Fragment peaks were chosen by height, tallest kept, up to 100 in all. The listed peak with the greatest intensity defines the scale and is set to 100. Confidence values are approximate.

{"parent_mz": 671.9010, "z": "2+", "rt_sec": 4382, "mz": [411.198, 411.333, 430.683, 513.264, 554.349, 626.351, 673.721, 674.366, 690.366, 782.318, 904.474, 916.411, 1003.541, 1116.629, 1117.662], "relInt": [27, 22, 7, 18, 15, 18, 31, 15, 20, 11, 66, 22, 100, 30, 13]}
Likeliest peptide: LILVDVQGLTGSK - fairly confident, 90%
PTMs: none; Formula: C60H107N15O19; Matched intensity: 56%; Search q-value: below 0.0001; Measured neutral mass: 1341.787 Da; Residues the ladder does not order: Q7-K13
Peak assignments: [(1003.541, "y10"), (904.474, "y9"), (1116.629, "y11"), (690.366, "y7"), (554.349, "b5")]

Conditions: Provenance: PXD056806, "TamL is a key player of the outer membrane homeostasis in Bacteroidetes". The sample comes from Flavobacterium johnsoniae. Conditions of this sample: medium: CYE medium. The proteins were cleaved with trypsin. Spectra from timsTOF Pro.